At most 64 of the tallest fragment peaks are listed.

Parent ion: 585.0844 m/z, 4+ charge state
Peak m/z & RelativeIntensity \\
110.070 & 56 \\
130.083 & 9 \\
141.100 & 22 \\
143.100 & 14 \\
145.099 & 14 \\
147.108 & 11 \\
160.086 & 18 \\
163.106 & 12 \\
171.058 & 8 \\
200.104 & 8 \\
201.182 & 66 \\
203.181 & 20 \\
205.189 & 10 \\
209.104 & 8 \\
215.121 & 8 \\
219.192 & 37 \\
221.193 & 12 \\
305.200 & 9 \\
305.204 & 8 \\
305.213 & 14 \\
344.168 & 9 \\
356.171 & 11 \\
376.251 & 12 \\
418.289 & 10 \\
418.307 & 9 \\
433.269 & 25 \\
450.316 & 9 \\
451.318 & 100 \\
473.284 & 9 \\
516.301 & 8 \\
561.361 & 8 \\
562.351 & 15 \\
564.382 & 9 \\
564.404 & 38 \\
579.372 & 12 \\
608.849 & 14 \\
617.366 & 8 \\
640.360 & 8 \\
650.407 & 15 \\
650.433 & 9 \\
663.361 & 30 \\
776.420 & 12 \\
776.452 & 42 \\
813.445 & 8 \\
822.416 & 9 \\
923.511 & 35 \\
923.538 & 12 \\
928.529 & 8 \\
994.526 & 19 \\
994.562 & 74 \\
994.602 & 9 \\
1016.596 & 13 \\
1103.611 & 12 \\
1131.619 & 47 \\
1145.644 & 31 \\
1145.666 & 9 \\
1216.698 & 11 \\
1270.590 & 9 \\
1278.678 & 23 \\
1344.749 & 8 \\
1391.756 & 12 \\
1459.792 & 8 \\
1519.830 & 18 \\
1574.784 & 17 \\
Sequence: (itraq8)-QTELFAHFIQPAAQK(itraq8) [confident, 99%]
Modifications: an iTRAQ 8-plex tag on the N-terminus and an iTRAQ 8-plex tag on K15; Formula: C94[13C]14H169N27[15N]2O28; Precursor error: -0.7 ppm; Matched intensity: 48%; Cleavages seen: 12 of 14; Neutral mass: 2336.308 Da; Residues whose order the peaks leave open: T2-E3, P11-A12
Annotated peaks:
ion	m/z
y1	451.318
b6	994.562
immonium H	110.070
b7	1131.619
b4	776.452
b5	923.511
b3	663.361
b1	433.269
b8	1278.678
b10	1519.830
y3	650.407
y2-NH3	562.351
cleaved tag	305.213
a7	1103.611
y2	579.372
b9	1391.756
internal-FAH	356.171
internal-AQ	200.104
b2-H2O	516.301
internal-AH	209.104

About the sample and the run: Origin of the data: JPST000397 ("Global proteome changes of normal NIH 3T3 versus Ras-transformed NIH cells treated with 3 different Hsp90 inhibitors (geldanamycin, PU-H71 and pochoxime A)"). Organism(s): Mus musculus. The sample: material: cultured fibroblast cells; time: 24 h treatment; medium: DMEM with 10% fetal bovine serum; mixed in run: normal NIH-3T3 and Ras-transformed NIH-3T3 cells treated with vehicle (DMSO), geldanamycin, PU-H71 or pochoxime A. Digestion: trypsin. What were the spectra measured on? TripleTOF 5600.